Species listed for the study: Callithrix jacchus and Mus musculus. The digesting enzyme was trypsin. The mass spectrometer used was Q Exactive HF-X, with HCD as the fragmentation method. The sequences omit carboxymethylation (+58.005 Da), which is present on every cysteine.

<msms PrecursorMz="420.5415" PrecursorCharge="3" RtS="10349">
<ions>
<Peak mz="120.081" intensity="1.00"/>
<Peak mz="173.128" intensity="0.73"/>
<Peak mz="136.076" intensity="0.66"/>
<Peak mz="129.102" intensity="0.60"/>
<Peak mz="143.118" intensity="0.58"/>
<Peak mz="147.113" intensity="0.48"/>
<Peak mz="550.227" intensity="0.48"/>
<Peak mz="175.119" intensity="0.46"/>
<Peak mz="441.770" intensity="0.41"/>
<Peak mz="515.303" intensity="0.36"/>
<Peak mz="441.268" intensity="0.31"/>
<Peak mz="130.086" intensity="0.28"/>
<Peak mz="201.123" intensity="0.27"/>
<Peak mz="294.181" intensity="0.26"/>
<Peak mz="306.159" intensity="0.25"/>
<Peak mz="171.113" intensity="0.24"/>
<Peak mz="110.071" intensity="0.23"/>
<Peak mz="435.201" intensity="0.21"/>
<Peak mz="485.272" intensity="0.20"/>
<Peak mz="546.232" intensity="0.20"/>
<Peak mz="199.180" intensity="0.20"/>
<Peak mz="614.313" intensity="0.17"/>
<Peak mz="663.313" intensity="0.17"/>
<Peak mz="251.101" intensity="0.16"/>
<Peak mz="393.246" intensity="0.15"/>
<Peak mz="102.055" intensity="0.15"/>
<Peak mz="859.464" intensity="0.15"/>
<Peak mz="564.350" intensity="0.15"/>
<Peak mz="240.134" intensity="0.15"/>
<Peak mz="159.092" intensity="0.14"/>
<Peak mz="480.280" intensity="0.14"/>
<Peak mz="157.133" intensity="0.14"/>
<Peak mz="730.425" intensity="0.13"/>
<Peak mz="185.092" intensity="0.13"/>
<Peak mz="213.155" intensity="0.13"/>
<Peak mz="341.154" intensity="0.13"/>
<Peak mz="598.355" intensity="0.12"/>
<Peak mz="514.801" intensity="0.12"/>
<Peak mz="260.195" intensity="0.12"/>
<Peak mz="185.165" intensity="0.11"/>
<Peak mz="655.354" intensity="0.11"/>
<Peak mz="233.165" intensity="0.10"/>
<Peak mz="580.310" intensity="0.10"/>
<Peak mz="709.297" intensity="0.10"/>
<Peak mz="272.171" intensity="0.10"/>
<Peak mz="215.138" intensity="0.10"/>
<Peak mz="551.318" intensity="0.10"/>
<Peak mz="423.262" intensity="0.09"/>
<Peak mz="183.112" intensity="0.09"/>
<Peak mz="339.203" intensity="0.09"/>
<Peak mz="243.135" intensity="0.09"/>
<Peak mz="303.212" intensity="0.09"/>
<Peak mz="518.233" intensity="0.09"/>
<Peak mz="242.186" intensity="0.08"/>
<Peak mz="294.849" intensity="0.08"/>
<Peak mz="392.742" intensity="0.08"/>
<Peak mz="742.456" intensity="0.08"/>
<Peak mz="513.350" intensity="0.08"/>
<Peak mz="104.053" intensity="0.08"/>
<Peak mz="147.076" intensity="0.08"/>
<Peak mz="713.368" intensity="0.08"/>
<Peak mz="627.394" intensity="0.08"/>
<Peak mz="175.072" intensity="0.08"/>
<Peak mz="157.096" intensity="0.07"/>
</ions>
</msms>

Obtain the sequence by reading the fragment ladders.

From precursor m/z 420.5415 and charge 3+, the neutral mass comes to 1258.603 Da.

The y series is read from the C-terminus and starts from water plus a proton (19.018):
y1 147.113: +128.095 = K
y2 294.181: +147.068 = F
y3 393.246: +99.065 = V
y4 480.280: +87.034 = S
y5 551.318: +71.038 = A
Between the last y ion and the whole peptide (MH+): 708.29 = an unresolved gap

Start at 1.007 (a proton) and follow the b series from the N-terminus:
b? 546.232: +545.225 = an unresolved gap
b? 709.297: +163.065 = Y

Partial sequence: [545.225 Da]YASVFK.

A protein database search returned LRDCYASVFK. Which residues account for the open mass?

545.225 Da is LRDC(cm), whose residues add up to 545.227.
Its calculated mass is 1258.602 Da, and the precursor gives 1258.603.

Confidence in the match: firm, 99%
Matched peaks:
* 147.11 = y1+
* 294.18 = y2+
* 393.25 = y3+
* 480.28 = y4+
* 551.32 = y5+
* 546.23 = b4+
* 709.30 = b5+
* 129.10 = y1-H2O+
* 130.09 = y1-NH3+
* 120.08 = imm F
* 136.08 = imm Y